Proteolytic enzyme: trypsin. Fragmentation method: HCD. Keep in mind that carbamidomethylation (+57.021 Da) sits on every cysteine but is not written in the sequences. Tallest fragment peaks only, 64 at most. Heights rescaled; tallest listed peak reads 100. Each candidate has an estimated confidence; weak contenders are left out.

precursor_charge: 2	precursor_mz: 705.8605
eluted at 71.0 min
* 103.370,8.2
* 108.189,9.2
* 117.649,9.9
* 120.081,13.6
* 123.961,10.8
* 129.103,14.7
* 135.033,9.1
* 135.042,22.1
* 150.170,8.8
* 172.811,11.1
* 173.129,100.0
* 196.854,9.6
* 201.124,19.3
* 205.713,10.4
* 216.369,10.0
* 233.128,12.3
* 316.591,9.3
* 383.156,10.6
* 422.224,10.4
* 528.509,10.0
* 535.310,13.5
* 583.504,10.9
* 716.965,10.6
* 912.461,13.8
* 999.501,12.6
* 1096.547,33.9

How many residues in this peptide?
Residues: 13.

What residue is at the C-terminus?
Lysine, K.

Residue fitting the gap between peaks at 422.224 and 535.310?
The residue mass of leucine or isoleucine (L/I) is 113.084, which matches the gap of 113.086.

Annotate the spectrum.
120.081 (immonium F); 129.103 (y1-H2O); 173.129 (a2); 201.124 (b2); 422.224 (y4); 535.310 (y5); 912.461 (y8); 999.501 (y9); 1096.547 (y10)

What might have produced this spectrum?
SLNPSTEFISSTK
Conf.: high
Not ruled out: nothing close

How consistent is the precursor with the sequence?
That is an error of +1.9 ppm, since the calculated m/z is 705.8592.

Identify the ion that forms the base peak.
m/z: 173.129 | Ion: a2 | Description: the first 2 residues (SL), charge 1+, minus CO

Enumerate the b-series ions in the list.
b2.

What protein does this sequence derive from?
Serpin B5 (Serpinb5, P70124), residues 97 to 109.